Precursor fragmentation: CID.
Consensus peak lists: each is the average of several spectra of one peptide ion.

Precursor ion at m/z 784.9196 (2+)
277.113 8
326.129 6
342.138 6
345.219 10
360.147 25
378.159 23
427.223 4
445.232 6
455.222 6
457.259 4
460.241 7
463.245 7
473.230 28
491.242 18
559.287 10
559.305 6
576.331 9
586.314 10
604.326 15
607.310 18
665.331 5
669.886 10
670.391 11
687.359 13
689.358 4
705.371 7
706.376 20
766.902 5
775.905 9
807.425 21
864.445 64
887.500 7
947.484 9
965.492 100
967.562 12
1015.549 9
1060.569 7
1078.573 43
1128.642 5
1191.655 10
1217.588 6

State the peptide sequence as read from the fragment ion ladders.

A precursor at m/z 784.9196 with charge 2+ means a neutral mass of 1567.825 Da.

Stepping through the y ions from the C-terminus, beginning from water plus a proton (19.018):
y ion 345.219: +326.201 = a gap, left open
y ion 460.241: +115.022 = D
y ion 607.310: +147.069 = F
y ion 706.376: +99.066 = V
y ion 807.425: +101.049 = T
y ion 864.445: +57.020 = G
y ion 965.492: +101.047 = T
y ion 1078.573: +113.081 = L/I
y ion 1191.655: +113.082 = L/I
Step from the final y ion to the whole peptide (MH+): 377.18 = a gap, left open

b series, read from the N-terminus, beginning at a proton (1.007):
b2 277.113: +276.106 = a gap that fits E + F (order open)
b3 378.159: +101.046 = T
b4 491.242: +113.083 = L/I
b5 604.326: +113.084 = L/I
b6 705.371: +101.045 = T

That gives [276.106 Da]TLLTGTVFD[326.201 Da]; these steps do not settle the rest. L = Leu or Ile.

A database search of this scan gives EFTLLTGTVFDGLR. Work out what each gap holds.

EF weighs 276.111, for the gap of 276.106.
GLR weighs 326.207, for the gap of 326.201.
Its calculated mass is 1567.825 Da, and the precursor gives 1567.825.

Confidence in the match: 0.99
Annotated peaks:
* 277.113 = b2
* 345.219 = y3
* 360.147 = b3-H2O
* 378.159 = b3
* 460.241 = y4
* 463.245 = a4
* 473.230 = b4-H2O
* 491.242 = b4
* 576.331 = a5
* 586.314 = b5-H2O
* 604.326 = b5
* 607.310 = y5
* 687.359 = b6-H2O
* 689.358 = y6-NH3
* 705.371 = b6
* 706.376 = y6
* 775.905 = precursor-H2O++
* 807.425 = y7
* 864.445 = y8
* 947.484 = y9-H2O
* 965.492 = y9
* 1060.569 = y10-H2O
* 1078.573 = y10
* 1191.655 = y11